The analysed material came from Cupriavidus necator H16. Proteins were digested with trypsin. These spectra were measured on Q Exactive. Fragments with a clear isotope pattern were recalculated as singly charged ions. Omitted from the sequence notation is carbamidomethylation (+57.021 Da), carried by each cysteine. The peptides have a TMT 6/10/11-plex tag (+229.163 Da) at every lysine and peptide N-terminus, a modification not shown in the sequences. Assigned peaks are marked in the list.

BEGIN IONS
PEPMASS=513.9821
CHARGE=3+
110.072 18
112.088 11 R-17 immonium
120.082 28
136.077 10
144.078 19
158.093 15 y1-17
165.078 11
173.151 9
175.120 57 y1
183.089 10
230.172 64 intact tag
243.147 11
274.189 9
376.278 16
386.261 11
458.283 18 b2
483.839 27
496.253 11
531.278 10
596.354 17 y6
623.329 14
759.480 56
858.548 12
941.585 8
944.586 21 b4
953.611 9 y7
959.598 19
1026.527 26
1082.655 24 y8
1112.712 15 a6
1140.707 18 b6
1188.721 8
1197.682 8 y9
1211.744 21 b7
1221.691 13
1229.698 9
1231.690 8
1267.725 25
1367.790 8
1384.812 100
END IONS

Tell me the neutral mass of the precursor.
1538.924 Da, which is the difference m/z − 1.00728 multiplied by 3.

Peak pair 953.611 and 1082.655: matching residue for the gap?
gap=129.044; residue=glutamate (E); residue mass=129.043

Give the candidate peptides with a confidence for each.
LDEKPVAPGR - confident, 99%

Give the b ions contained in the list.
b2, b4, b6 and b7.

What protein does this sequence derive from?
Universal stress protein (H16_B1432, Q0K1A4), residues 86 to 95.

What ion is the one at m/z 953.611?
m/z 953.611 corresponds to y7, i.e. the last 7 residues (KPVAPGR), charge 1+.